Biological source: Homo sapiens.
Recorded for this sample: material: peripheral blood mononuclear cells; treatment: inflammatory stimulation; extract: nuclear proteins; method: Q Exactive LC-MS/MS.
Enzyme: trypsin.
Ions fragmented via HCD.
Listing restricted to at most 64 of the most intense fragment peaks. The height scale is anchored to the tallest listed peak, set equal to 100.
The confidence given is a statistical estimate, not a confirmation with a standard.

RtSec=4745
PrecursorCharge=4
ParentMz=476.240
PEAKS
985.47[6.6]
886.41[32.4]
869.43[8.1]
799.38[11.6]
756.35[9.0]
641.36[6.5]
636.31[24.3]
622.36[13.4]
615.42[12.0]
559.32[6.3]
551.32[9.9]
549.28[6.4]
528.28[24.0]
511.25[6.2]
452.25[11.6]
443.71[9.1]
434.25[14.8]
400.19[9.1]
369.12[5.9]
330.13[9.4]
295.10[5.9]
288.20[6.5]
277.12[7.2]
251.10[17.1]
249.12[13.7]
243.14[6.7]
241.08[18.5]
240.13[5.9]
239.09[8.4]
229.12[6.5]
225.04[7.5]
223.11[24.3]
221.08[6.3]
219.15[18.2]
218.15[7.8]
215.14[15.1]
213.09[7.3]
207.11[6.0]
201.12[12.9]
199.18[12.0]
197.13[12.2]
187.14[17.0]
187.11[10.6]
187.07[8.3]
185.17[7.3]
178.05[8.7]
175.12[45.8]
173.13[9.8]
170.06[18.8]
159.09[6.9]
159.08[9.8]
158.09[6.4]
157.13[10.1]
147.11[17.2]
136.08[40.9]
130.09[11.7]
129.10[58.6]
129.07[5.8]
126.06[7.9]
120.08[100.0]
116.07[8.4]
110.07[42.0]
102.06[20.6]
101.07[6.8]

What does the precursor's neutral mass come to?
That works out to 1900.931 Da: (m/z − 1.00728) × 4.

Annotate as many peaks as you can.
| m/z | ion |
|---|---|
| 175.12 | y1 |
| 434.25 | y3 |
| 549.28 | y4 |
| 636.31 | y5 |
| 799.38 | y6 |
| 400.19 | y6²⁺ |
| 886.41 | y7 |
| 443.71 | y7²⁺ |
| 985.47 | y8 |
| 528.28 | b5 |
| 641.36 | b6 |
| 158.09 | y1-NH3 |
| 511.25 | b5-NH3 |
| 102.06 | E immonium |
| 120.08 | F immonium |
| 136.08 | Y immonium |

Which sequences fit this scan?
KNEGVIEFVSYSDMKR, probability 0.99